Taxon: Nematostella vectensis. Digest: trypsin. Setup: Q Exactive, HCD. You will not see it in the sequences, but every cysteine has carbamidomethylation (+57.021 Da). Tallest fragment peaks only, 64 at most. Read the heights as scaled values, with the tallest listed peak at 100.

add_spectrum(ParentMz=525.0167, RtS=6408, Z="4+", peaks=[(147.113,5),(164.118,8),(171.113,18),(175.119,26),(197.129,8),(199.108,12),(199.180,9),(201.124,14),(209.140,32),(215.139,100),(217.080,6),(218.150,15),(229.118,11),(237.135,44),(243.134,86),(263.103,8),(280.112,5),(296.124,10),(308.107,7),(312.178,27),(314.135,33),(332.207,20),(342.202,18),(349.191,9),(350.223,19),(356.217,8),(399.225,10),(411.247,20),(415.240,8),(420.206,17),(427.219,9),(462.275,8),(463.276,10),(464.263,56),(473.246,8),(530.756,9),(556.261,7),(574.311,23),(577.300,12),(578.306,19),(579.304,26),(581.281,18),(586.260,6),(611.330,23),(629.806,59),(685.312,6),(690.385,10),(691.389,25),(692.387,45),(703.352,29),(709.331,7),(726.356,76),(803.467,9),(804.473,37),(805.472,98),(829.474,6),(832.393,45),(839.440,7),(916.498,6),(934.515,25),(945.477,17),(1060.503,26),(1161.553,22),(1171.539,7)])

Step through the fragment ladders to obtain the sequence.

Converting the precursor at m/z 525.0167 (4+) to neutral mass gives 2096.038 Da.

The y ions, taken from the C-terminus, build up from water plus a proton (19.018):
y1 175.119: +156.101 = R
y2 312.178: +137.059 = H
y3 411.247: +99.069 = V
y4 574.311: +163.064 = Y
y5 703.352: +129.041 = E
y6 832.393: +129.041 = E
y7 945.477: +113.084 = L/I
y8 1060.503: +115.026 = D
y9 1161.553: +101.050 = T
From the last y ion to the whole peptide (MH+): 935.49 = a gap that this step does not resolve

b series, read from the N-terminus, beginning at a proton (1.007):
b2 237.135: +236.128 = a gap consistent with H + V
b3 350.223: +113.088 = L/I
b4 464.263: +114.040 = N
b5 611.330: +147.067 = F
b6 726.356: +115.026 = D
b7 839.440: +113.084 = L/I

Joining the ladders at b 839.440 and y 1161.553: 97.06 = P

The steps fix {236.128}LNFDLPTDLEEYVHR, where a mass stands for residues that they leave open. Leu and Ile weigh the same, so both are written L.

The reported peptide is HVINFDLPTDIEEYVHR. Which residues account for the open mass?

The gap of 236.128 is HV, calculated 236.127.
Whole peptide: calculated 2096.033 Da, measured 2096.038.

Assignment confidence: confident
Identified fragments: 175.12 [y1]; 312.18 [y2]; 411.25 [y3]; 574.31 [y4]; 703.35 [y5]; 832.39 [y6]; 945.48 [y7]; 473.25 [y7(2+)]; 1060.50 [y8]; 530.76 [y8(2+)]; 1161.55 [y9]; 581.28 [y9(2+)]; 629.81 [y10(2+)]; 420.21 [y10(3+)]; 237.14 [b2]; 350.22 [b3]; 464.26 [b4]; 611.33 [b5]; 726.36 [b6]; 839.44 [b7]; 332.21 [b3-H2O]; 709.33 [b6-NH3]; 209.14 [a2]; 171.11 [internal-PT-CO]; 199.11 [internal-PT]; 201.12 [internal-DL-CO]; 215.14 [internal-IE-CO]; 217.08 [internal-TD]; 229.12 [internal-DL]; 243.13 [internal-IE]; 263.10 [internal-FD]; 296.12 [internal-PTD-H2O]; 314.14 [internal-PTD]; 427.22 [internal-DLPT]; 556.26 [internal-PTDIE]